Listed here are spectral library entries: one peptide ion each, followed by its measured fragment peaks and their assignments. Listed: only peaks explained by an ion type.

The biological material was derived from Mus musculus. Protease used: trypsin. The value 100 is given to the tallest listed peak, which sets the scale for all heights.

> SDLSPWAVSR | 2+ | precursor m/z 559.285
112.087 12 (immonium R-NH3)
158.093 22 (y1-NH3)
159.091 38 (immonium W)
175.119 92 (y1)
203.064 19 (b2)
316.147 16 (b3)
358.198 40 (y6 2+)
432.253 18 (y4)
618.331 22 (y5)
715.388 100 (y6)
802.419 39 (y7)
Match probability: 99%